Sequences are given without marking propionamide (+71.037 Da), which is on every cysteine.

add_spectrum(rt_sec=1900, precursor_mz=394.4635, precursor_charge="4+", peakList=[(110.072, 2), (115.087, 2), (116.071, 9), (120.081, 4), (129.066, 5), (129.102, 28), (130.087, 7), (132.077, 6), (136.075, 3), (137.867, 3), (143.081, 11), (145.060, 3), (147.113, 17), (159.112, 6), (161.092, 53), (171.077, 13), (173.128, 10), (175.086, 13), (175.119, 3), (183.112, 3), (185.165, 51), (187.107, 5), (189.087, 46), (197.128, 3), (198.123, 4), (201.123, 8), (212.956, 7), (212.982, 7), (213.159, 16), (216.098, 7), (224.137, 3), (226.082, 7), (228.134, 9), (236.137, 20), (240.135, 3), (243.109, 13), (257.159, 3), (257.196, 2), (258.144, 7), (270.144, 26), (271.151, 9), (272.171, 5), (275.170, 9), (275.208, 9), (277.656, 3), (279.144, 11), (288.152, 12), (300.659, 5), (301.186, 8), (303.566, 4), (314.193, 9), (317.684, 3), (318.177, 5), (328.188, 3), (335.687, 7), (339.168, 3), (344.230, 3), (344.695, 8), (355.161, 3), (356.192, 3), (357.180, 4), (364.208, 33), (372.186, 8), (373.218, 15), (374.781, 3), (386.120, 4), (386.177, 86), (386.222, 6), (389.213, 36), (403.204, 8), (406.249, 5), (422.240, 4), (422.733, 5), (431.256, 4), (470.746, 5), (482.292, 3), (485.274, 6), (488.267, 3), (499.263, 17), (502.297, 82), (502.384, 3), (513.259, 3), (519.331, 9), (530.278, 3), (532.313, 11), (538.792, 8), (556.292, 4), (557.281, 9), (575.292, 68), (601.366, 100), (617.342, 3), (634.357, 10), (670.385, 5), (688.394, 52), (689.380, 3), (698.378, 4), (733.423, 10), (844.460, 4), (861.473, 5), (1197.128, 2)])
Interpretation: RNDITNQVDLMKK
P(correct): 0.99
PTMs: none
Calculated mass: 1573.8246 Da
Precursor mass error: +0.2 ppm
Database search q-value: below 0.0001
Source protein: 2-Hydroxyacid oxidase 2 (HAO2, Q3ZBW2)
Species: Bos taurus
Neutral mass: 1573.825 Da
Fragment annotation:
y(1): 147.113
y(2): 275.208
y(3): 406.249
y(4): 519.331
y(5): 634.357
y(5)^2: 317.684
y(6): 733.423
y(7): 861.473
y(8)^2: 488.267
y(9)^2: 538.792
b(2): 271.151
b(3): 386.177
b(4): 499.263
b(5)^2: 300.659
y(1)-H2O: 129.102
y(1)-NH3: 130.087
y(2)-H2O: 257.196
y(4)-NH3: 502.297
y(7)-NH3: 844.460
y(7)-H2O^2: 422.240
y(7)-NH3^2: 422.733
y(9)-NH3^2: 530.278
internal VDL: 328.188

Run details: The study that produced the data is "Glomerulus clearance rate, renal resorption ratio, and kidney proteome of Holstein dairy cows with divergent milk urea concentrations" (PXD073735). Sample organism: Bos taurus. Sample details: strain: German Holstein; material: kidney cortex and medulla; medium: total mixed ration, 15% crude protein. Proteins were cut into peptides with trypsin. Measurements were performed with Q Exactive HF as the instrument.